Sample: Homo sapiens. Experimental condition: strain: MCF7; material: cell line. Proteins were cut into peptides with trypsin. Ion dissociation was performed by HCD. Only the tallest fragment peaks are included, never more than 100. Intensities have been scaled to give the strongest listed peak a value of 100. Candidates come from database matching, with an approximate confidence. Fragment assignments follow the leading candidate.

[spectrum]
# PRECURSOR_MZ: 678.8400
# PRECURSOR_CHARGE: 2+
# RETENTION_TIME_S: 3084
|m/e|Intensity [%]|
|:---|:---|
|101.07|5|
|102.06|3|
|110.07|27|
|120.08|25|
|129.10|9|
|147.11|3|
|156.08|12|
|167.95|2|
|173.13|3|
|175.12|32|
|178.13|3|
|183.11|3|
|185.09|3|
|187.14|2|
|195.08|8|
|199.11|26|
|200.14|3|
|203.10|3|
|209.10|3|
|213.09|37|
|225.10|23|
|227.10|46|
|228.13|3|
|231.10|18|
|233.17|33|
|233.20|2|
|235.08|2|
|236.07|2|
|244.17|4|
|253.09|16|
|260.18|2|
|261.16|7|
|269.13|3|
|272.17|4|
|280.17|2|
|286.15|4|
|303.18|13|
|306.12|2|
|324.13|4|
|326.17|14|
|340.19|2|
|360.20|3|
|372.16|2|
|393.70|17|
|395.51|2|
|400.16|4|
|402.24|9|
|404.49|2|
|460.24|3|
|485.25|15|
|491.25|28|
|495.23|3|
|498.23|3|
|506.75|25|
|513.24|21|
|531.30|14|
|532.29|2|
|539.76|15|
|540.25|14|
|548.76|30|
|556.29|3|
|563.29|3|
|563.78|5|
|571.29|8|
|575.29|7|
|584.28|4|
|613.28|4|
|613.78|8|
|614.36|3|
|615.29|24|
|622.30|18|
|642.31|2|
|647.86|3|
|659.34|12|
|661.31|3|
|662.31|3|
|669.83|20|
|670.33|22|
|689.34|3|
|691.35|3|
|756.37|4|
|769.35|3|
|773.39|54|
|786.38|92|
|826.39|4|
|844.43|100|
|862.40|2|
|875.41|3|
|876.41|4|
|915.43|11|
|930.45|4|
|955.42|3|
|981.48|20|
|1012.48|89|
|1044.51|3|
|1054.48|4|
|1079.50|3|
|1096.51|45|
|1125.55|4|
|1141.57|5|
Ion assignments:
y1: 175.12
y2: 303.18
y3: 402.24
y4: 531.30
y5: 659.34
y6: 773.39
y7: 844.43
y8: 981.48
y8(2+): 491.25
y9: 1096.51
y9(2+): 548.76
y10(2+): 622.30
b2: 261.16
b4: 513.24
b5: 584.28
b7: 826.39
b8: 955.42
b9: 1054.48
y2-NH3: 286.15
y5-NH3: 642.31
y6-NH3: 756.37
y9-NH3: 1079.50
y9-H2O(2+): 539.76
y9-NH3(2+): 540.25
y10-H2O(2+): 613.28
y10-NH3(2+): 613.78
b4-H2O: 495.23
a2: 233.17
a4: 485.25
a5: 556.29
p-H2O(2+): 669.83
p-NH3(2+): 670.33
int. VQ-CO: 200.14
int. HA: 209.10
int. N[+0.9840]H-CO: 225.10
int. VQ: 228.13
int. N[+0.9840]H: 253.09
int. N[+0.9840]HA: 324.13
int. FN[+0.9840]H: 400.16
Imm-Q: 101.07
Imm-E: 102.06
Imm-H: 110.07
Imm-F: 120.08
Sequence: LFN[+0.9840]HANQEVQR
Certainty: 99%
Modifications: deamidation on N3
Intensity explained: 55%
Protein match: Plakophilin-3 (PKP3, Q9Y446)
Residues the ladder does not order: none